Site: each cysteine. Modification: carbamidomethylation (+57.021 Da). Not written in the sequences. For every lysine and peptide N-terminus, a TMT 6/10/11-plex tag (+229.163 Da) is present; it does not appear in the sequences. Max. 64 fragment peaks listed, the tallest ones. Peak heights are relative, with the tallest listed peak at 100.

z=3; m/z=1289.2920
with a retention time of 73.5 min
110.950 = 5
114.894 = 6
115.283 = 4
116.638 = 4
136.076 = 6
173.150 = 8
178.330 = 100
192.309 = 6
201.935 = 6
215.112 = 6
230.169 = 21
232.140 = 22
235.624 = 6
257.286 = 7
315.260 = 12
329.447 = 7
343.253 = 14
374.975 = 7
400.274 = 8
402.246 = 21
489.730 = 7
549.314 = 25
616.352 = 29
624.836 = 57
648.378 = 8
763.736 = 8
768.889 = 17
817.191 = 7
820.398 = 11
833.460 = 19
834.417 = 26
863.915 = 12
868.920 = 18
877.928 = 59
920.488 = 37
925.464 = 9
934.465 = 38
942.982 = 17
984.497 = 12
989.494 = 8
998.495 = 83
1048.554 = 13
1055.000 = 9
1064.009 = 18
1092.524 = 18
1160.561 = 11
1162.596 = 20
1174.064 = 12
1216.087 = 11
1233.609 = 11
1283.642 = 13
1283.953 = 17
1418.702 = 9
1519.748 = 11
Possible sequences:
  LGTDKCDNSSMSLQMGYTQGANQSGQVFGLGR | 99%
Modifications: only the fixed ones
Calculated monoisotopic mass: 3864.8599 Da
Precursor mass error: -1.5 ppm
Cleavages seen: 21 of 31
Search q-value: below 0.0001
Protein: Calponin-2 (CNN2, Q99439)
Location: 235-266
Identified fragments:
232.140,y2
402.246,y4
549.314,y5
648.378,y6
833.460,y8
920.488,y9
1048.554,y10
1162.596,y11
1418.702,y14
1519.748,y15
343.253,b1
400.274,b2
616.352,b4
624.836,b7(2+)
768.889,b10(2+)
834.417,b11(2+)
877.928,b12(2+)
934.465,b13(2+)
998.495,b14(2+)
1064.009,b15(2+)
1092.524,b16(2+)
1174.064,b17(2+)
215.112,y2-NH3
868.920,b12-H2O(2+)
925.464,b13-H2O(2+)
989.494,b14-H2O(2+)
1055.000,b15-H2O(2+)
1216.087,b18-NH3(2+)
315.260,a1
136.076,imm Y
230.169,cleaved tag

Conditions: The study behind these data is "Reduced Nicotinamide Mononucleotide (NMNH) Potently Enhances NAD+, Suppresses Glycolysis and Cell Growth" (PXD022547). The sample under study is from Homo sapiens. Sample conditions: material: cultured cells. The peptides result from digestion with trypsin. Instrument used: Orbitrap Fusion Lumos. Fragmentation used: HCD.